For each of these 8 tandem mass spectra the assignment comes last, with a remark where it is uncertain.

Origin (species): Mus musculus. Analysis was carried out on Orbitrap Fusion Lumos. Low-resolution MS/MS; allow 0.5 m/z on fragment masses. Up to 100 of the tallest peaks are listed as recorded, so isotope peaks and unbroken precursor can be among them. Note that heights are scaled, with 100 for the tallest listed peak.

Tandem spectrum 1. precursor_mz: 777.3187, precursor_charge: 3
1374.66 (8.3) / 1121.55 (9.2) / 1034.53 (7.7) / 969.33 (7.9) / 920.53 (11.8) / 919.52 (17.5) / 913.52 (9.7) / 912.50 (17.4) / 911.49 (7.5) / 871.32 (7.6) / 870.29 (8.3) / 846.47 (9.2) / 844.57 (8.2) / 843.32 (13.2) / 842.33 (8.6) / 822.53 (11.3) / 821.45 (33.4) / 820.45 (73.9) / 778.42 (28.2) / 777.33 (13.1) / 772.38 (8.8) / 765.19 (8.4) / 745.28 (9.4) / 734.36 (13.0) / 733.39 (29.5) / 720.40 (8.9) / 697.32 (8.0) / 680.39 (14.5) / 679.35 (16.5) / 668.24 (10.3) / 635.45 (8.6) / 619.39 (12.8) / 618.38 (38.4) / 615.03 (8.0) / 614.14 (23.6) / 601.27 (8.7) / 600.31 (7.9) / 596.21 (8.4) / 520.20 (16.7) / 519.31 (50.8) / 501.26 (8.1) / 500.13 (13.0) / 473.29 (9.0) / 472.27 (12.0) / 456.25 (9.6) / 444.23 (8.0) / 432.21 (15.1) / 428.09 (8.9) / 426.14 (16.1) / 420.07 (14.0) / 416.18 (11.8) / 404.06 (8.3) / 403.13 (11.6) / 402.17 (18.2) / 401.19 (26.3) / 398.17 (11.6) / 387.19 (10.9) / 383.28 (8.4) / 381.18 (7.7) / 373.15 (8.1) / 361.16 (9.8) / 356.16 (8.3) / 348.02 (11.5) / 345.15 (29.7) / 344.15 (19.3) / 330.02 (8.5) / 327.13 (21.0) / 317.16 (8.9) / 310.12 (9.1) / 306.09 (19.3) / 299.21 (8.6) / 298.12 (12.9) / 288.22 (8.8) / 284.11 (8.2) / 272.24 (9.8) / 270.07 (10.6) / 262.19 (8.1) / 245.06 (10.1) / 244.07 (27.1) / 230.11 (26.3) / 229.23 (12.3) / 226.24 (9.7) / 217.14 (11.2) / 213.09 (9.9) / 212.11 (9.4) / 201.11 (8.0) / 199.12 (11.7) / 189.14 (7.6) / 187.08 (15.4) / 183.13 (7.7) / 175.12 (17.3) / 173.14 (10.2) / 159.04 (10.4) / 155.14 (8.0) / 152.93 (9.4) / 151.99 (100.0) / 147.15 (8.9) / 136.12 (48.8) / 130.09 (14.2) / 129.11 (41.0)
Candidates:
1) GADTVS(+79.97)TKS(+79.97)SDSDVSDVSAVSR - 25%
2) GADTVS(+79.97)TKSS(+79.97)DSDVSDVSAVSR - 20%
3) GADTVSTKS(+79.97)S(+79.97)DSDVSDVSAVSR - 15%
4) GADTVST(+79.97)KS(+79.97)SDSDVSDVSAVSR - 10%
5) none of these - 30%
Localization is not certain.
Precursor neutral mass: 2328.934 Da
Peaks accounted for for the leading candidate:
mz,ion
175.12,y1
262.19,y2
361.16,y3
432.21,y4
519.31,y5
618.38,y6
733.39,y7
820.45,y8
919.52,y9
1034.53,y10
1121.55,y11
129.11,b2
244.07,b3
345.15,b4
444.23,b5
327.13,b4-18
317.16,a4
416.18,a5
520.20,y5 iso1
619.39,y6 iso1
734.36,y7 iso1
821.45,y8 iso1
920.53,y9 iso1

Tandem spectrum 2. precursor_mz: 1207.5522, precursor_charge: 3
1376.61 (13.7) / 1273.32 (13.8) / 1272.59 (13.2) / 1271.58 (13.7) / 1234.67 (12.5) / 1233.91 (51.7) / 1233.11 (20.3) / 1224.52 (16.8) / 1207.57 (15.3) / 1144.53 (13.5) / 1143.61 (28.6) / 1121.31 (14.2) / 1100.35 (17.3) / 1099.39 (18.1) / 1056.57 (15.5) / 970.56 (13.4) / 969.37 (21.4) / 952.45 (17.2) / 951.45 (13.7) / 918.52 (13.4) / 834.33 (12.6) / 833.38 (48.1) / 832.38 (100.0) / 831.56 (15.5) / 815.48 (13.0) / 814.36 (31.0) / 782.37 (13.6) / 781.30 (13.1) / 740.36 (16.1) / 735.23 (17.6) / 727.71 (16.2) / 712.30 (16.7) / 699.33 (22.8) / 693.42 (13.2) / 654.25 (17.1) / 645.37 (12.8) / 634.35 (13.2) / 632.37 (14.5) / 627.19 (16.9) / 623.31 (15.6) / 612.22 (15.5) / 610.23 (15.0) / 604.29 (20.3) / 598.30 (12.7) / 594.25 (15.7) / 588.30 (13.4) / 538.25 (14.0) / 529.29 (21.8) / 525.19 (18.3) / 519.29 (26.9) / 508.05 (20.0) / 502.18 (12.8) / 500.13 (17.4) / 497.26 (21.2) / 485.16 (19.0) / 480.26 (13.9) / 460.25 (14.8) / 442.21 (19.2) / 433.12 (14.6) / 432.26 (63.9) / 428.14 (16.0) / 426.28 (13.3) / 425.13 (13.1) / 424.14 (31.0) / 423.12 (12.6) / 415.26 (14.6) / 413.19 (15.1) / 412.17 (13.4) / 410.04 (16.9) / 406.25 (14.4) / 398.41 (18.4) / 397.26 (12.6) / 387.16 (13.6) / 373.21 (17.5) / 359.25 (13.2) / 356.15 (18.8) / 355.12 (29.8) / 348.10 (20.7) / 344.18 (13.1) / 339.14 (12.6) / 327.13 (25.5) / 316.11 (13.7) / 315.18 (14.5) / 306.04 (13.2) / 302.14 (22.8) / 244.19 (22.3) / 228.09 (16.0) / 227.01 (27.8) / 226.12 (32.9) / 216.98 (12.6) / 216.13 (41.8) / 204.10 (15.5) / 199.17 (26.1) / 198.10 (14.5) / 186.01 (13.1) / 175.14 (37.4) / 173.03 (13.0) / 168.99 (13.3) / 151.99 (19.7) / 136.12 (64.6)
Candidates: unknown
Precursor neutral mass: 3619.635 Da

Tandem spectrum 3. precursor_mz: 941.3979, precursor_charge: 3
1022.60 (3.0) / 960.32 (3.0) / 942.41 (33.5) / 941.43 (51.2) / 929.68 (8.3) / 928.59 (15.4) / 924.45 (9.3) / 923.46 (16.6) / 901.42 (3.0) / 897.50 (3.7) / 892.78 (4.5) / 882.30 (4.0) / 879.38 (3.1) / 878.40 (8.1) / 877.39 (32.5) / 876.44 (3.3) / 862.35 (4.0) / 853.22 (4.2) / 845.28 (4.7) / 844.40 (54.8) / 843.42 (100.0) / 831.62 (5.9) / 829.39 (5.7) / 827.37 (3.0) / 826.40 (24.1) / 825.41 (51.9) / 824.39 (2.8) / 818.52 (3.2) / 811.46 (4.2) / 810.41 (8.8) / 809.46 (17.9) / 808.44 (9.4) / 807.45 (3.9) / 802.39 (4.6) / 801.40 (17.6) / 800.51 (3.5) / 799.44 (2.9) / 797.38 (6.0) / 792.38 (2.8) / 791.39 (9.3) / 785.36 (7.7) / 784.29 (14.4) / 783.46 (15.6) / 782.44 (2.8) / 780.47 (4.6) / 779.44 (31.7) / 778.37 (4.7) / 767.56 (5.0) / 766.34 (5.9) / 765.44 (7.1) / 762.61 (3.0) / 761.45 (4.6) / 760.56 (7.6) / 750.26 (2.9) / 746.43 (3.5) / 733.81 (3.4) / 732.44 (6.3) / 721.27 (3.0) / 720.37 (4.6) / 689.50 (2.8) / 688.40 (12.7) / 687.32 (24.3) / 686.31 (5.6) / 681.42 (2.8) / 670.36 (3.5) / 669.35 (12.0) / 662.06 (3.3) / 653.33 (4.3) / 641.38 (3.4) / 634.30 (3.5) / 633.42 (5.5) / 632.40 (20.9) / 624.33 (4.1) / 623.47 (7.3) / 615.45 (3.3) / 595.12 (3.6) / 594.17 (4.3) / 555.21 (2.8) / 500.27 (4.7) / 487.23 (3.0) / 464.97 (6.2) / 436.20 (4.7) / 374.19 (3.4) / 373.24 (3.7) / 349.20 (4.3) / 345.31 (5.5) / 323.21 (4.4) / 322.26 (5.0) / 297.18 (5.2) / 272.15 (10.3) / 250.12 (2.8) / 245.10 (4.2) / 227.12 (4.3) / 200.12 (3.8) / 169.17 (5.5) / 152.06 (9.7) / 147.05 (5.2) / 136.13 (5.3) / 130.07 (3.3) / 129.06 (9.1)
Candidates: unidentified
Precursor neutral mass: 2821.172 Da

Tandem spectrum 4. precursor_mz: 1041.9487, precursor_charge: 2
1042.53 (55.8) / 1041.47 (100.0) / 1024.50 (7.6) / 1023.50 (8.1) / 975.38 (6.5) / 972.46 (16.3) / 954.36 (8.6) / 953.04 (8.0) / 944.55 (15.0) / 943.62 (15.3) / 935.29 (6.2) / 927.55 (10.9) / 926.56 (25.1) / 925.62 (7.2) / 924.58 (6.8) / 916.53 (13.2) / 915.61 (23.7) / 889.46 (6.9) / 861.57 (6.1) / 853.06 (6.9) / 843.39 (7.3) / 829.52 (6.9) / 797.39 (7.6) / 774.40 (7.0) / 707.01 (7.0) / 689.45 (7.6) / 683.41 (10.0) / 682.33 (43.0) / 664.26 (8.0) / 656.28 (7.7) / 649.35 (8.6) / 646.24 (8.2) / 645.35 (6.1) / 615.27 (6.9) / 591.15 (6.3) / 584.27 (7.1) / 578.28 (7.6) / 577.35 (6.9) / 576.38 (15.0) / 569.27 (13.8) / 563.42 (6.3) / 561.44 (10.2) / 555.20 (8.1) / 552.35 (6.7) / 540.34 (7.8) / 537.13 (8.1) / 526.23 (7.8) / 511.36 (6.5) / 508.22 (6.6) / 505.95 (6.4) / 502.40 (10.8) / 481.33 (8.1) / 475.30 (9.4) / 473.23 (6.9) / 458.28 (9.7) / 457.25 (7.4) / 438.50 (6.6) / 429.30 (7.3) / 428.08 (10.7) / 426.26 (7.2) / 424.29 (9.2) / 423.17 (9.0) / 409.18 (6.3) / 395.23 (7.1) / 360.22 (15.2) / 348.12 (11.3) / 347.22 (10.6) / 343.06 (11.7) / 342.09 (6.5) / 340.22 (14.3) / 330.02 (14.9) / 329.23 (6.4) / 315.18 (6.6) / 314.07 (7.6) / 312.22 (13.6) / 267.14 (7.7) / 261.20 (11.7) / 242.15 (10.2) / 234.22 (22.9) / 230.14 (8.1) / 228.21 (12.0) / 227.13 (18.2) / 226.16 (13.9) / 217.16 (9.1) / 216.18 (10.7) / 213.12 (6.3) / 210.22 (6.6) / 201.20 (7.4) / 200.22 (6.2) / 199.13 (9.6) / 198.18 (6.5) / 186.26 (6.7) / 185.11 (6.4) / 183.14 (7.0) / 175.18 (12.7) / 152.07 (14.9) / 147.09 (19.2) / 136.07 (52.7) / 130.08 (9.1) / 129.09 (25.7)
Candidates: unknown
Precursor neutral mass: 2081.883 Da

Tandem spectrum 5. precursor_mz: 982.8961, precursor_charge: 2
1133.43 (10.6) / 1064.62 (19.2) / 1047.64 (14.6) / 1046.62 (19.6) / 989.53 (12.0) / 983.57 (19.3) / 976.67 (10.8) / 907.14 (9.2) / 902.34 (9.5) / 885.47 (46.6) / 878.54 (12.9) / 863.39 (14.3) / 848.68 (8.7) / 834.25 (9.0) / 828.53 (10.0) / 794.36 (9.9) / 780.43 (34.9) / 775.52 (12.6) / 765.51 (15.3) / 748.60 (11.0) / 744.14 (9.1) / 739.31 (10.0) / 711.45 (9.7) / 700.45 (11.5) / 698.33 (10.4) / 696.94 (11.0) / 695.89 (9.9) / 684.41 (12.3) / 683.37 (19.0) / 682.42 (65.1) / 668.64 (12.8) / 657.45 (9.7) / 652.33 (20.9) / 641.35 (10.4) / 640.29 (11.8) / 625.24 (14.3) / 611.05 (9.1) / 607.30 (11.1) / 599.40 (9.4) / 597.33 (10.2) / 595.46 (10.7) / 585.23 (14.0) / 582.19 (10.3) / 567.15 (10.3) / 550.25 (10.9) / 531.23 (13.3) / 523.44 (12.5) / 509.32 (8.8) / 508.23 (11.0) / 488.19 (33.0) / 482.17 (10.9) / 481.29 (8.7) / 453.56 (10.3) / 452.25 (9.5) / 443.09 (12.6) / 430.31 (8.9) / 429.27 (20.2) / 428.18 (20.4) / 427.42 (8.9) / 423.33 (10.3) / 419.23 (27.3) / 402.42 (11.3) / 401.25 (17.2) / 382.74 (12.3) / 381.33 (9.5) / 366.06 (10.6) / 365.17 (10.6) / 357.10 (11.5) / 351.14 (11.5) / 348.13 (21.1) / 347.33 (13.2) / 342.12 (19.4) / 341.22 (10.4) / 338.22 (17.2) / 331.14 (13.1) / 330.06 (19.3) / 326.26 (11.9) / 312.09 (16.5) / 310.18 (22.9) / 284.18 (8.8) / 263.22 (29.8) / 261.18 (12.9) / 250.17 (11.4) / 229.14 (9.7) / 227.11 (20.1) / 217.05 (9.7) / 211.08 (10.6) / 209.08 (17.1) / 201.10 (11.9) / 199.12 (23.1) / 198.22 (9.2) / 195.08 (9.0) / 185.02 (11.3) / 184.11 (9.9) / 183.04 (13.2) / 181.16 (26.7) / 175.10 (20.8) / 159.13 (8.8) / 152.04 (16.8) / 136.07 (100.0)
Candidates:
1) LTPEDS(+79.97)PALT(+79.97)PPS(+79.97)PFR - 65%
2) LT(+79.97)PEDSPALT(+79.97)PPS(+79.97)PFR - 30%
Localization is not certain.
Organism: Mus musculus
Precursor neutral mass: 1963.778 Da
Peaks accounted for for the leading candidate:
mz,ion
175.10,y1
419.23,y3
780.43,y6
312.09,b3
401.25,y3-18
488.19,y4-98
682.42,y6-98
863.39,y7-98
423.33,b4-18
625.24,b6-98
284.18,a3

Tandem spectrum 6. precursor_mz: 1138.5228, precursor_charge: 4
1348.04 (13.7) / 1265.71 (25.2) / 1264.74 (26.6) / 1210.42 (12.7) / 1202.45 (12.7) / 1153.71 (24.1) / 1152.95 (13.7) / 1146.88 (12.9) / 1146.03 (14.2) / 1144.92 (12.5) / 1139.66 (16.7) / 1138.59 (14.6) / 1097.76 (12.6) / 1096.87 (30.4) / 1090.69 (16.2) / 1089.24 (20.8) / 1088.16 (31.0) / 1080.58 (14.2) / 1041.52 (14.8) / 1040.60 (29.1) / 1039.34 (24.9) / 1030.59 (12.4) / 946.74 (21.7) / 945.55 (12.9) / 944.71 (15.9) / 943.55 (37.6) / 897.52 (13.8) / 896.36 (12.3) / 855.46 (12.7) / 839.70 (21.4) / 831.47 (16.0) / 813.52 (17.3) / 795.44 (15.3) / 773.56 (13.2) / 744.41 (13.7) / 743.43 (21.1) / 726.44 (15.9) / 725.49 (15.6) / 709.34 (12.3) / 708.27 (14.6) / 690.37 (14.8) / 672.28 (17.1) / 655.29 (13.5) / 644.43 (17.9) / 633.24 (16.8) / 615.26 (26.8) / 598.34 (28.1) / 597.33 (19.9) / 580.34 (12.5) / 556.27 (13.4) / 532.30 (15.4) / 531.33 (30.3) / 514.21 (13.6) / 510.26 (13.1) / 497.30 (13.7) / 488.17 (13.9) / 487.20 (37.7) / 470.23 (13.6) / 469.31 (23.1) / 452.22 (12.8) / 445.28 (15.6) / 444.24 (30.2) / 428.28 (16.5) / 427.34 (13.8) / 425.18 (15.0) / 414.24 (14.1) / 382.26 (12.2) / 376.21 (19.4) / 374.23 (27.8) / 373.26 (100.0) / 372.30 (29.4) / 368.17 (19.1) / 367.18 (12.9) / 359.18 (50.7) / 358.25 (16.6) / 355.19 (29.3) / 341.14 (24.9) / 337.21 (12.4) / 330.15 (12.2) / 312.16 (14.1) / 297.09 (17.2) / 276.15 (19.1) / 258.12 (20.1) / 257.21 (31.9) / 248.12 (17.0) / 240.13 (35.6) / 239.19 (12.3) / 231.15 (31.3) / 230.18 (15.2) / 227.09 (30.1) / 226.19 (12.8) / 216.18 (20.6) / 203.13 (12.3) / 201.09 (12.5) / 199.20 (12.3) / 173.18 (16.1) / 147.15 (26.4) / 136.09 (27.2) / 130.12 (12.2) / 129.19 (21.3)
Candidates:
1) DDQQQGASLGTSQDNSQTSSLIDGQTLSKES(+79.97)PSHGLELSAPEK - 80%
2) DDQQQGASLGTSQDNSQTSSLIDGQTLS(+79.97)KESPSHGLELSAPEK - 15%
Localization is not certain.
Organism: Mus musculus
Precursor neutral mass: 4550.062 Da
Peaks accounted for for the leading candidate:
mz,ion
147.15,y1
276.15,y2
373.26,y3
444.24,y4
531.33,y5
644.43,y6
943.55,y9
1080.58,y10
1264.74,y12
1088.16,y20^2+
231.15,b2
359.18,b3
487.20,b4
615.26,b5
672.28,b6
743.43,b7
129.19,y1-18
1096.87,y21-98^2+
341.14,b3-18
655.29,b6-17
203.13,a2
773.56,y7 or b15^2+
374.23,y3 iso1
488.17,b4 iso1
944.71,y9 iso1
1265.71,y12 iso1

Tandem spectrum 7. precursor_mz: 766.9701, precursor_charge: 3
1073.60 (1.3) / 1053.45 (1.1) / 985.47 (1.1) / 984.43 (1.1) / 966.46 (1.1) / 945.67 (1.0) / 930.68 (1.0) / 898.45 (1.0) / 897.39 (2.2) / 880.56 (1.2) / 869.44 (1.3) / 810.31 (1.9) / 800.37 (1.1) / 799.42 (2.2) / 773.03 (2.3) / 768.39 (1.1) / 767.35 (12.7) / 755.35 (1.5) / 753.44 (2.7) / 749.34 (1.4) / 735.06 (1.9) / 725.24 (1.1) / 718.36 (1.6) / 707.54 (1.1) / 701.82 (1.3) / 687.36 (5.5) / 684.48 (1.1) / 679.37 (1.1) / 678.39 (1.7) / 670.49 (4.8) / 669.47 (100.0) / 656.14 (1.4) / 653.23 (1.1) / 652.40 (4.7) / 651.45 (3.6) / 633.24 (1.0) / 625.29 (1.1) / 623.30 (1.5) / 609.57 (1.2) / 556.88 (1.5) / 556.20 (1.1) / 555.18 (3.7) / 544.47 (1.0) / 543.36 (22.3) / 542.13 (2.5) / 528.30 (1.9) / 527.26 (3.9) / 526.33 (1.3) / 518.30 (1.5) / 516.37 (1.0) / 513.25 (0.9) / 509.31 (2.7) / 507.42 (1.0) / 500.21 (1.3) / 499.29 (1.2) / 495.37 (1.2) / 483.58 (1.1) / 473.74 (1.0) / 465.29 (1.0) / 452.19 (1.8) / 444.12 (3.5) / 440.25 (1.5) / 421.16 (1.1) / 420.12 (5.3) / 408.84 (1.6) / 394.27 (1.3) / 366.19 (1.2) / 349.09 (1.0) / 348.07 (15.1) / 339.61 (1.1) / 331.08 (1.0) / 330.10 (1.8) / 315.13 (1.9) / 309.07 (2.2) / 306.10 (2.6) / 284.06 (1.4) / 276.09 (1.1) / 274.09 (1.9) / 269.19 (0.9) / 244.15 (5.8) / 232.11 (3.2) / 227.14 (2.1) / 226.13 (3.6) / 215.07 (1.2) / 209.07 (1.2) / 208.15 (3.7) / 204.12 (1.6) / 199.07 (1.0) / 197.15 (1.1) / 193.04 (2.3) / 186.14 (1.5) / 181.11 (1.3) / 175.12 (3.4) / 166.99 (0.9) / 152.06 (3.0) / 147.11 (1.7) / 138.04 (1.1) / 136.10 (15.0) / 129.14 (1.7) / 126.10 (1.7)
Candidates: none found
Precursor neutral mass: 2297.888 Da

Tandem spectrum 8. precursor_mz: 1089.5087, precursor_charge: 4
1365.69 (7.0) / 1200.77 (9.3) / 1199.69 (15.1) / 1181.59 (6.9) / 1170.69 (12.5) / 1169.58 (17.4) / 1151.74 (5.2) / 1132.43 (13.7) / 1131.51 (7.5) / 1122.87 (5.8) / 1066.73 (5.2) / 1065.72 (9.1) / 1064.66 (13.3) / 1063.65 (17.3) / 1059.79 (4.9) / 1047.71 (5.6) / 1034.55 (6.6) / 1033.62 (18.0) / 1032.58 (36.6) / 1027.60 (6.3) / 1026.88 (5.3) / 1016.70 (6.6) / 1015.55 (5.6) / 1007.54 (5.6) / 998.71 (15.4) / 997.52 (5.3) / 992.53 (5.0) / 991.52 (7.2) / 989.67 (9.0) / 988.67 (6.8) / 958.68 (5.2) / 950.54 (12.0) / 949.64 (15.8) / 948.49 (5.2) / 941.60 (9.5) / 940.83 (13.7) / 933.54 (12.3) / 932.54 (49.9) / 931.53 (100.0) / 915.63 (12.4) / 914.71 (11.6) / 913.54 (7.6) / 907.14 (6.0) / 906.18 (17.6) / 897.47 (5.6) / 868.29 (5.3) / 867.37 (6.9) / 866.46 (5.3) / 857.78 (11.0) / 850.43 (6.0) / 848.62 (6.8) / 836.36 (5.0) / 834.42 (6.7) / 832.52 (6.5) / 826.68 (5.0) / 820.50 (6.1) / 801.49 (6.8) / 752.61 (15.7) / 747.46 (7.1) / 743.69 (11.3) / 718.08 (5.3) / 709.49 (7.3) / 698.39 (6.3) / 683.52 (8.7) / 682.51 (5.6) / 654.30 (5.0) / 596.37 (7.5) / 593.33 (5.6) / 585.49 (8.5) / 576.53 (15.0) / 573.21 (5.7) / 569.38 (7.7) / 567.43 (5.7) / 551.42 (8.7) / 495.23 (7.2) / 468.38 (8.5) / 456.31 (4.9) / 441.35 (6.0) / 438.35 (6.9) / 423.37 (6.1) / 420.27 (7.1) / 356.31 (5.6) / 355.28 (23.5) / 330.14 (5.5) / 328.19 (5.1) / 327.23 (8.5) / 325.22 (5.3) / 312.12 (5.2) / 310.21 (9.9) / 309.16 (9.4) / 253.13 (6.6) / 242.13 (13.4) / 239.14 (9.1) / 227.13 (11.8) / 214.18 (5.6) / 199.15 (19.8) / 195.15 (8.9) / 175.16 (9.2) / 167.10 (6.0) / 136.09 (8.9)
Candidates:
1) LLQLTLEHDPHDSLGHGPVSDPSPLS(+79.97)S(+79.97)PVHTPSGQAASSAR - 75%
2) LLQLTLEHDPHDSLGHGPVSDPS(+79.97)PLSS(+79.97)PVHTPSGQAASSAR - 15%
Localization is not certain.
Organism: Mus musculus
Precursor neutral mass: 4354.006 Da
Peaks accounted for for the leading candidate:
mz,ion
175.16,y1
420.27,y4
747.46,y8
834.42,y9
931.53,y10
1032.58,y11
1169.58,y12
585.49,y12^2+
1365.69,y14
683.52,y14^2+
1047.71,y20^2+
227.13,b2
355.28,b3
468.38,b4
569.38,b5
682.51,b6
1063.65,b9
913.54,y10-18
1015.55,y11-17
718.08,y15-98^2+
801.49,y16-98^2+
998.71,y20-98^2+
551.42,b5-18
199.15,a2
327.23,a3
356.31,b3 iso1
932.54,y10 iso1
1033.62,y11 iso1
1064.66,b9 iso1
1170.69,y12 iso1